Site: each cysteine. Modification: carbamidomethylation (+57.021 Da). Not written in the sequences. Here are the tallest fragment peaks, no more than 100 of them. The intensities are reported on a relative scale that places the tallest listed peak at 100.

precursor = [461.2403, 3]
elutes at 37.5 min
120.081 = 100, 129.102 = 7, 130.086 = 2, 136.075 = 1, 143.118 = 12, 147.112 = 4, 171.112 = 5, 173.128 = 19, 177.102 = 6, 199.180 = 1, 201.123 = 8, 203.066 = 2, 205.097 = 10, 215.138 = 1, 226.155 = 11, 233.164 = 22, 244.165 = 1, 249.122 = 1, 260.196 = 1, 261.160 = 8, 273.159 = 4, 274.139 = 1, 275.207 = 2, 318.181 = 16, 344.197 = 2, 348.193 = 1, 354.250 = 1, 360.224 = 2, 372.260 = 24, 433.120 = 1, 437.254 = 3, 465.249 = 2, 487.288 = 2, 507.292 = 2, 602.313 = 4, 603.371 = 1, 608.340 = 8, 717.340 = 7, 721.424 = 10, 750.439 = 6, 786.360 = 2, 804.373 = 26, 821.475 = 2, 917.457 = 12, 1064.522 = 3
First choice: FGLFLSDDDPKK
Confidence: 99%
PTMs: none; Molecular formula: C64H96N14O20; Monoisotopic mass: 1380.6925 Da; Intensity explained: 87%; Protein match: Talin-1 (TLN1, Q9Y490); Order not fixed by the main ion series: F1-G2
Assignments:
mz,ion
120.081,imm F
129.102,y1-H2O
130.086,y1-NH3
143.118,int GL-CO
147.112,y1
171.112,int GL
173.128,int LS-CO
177.102,a2
201.123,int LS
203.066,int SD
205.097,b2
226.155,int PK
233.164,int LF-CO
261.160,int LF
275.207,y2
318.181,b3
348.193,int FLS
354.250,y3-H2O
372.260,y3
433.120,int SDDD
437.254,a4
465.249,b4
487.288,y4
602.313,y5
717.340,y6
786.360,y7-H2O
804.373,y7
917.457,y8
1064.522,y9

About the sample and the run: The sample under study is from Homo sapiens. Experimental condition: clinical group: histologically normal; time: adult; material: platelets; extract: basic reversed-phase peptide fractionation; method: basic reversed-phase fractionation, LTQ Orbitrap Velos; fraction: 16. Spectra were acquired by HCD fragmentation.